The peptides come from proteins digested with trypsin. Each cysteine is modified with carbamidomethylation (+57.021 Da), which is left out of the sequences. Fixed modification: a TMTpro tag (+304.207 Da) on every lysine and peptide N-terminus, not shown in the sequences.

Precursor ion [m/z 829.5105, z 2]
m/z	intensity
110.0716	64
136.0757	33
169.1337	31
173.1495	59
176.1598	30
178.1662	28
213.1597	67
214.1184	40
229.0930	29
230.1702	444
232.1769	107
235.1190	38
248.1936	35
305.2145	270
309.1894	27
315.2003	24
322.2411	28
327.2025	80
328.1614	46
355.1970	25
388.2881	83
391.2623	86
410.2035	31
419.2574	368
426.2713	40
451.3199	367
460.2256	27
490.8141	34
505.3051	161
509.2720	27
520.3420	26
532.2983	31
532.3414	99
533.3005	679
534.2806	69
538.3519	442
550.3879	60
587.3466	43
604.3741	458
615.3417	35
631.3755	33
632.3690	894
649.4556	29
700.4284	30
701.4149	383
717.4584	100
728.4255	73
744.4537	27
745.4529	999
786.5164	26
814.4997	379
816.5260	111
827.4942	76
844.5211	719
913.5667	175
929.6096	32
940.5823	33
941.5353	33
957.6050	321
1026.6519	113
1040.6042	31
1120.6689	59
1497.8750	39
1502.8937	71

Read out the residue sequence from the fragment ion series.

In neutral form, the 2+ precursor at m/z 829.5105 has a mass of 1657.006 Da.

y series (read from the C-terminus; start 19.018, water plus a proton):
y1 451.3199: +432.3021 = K(+304.21)
y2 538.3519: +87.0320 = S
y3 701.4149: +163.0630 = Y
y4 814.4997: +113.0848 = L/I
y5 913.5667: +99.0670 = V
y6 1026.6519: +113.0852 = L/I
Remaining mass between the last y ion and MH+: 631.36 = an unread stretch

b ladder as read from the N-terminus, with a proton (1.007) as the base:
b1 419.2574: +418.2501 = N with the terminal +304.21
b2 533.3005: +114.0431 = N
b3 632.3690: +99.0685 = V
b4 745.4529: +113.0839 = L/I
b5 844.5211: +99.0682 = V
b6 957.6050: +113.0839 = L/I
b7 1120.6689: +163.0639 = Y
Remaining mass between the last b ion and MH+ - H2O: 519.33 = possibly K(+304.21) + S (order not shown)

Peptide: NNVLVLYSK | calculated mass: 1657.006 Da. The steps do not tell L from I, so the letters chosen there are not shown by the ladders.

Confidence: 99%
Fragment matches:
451.3199 → y(1)
538.3519 → y(2)
701.4149 → y(3)
814.4997 → y(4)
913.5667 → y(5)
1026.6519 → y(6)
419.2574 → b(1)
533.3005 → b(2)
632.3690 → b(3)
745.4529 → b(4)
844.5211 → b(5)
957.6050 → b(6)
1120.6689 → b(7)
520.3420 → y(2)-H2O
615.3417 → b(3)-NH3
728.4255 → b(4)-NH3
827.4942 → b(5)-NH3
940.5823 → b(6)-NH3
391.2623 → a(1)
505.3051 → a(2)
604.3741 → a(3)
717.4584 → a(4)
816.5260 → a(5)
929.6096 → a(6)
213.1597 → internal VL
214.1184 → internal NV
327.2025 → internal NVL
426.2713 → internal NVLV
136.0757 → imm(Y)
305.2145 → whole tag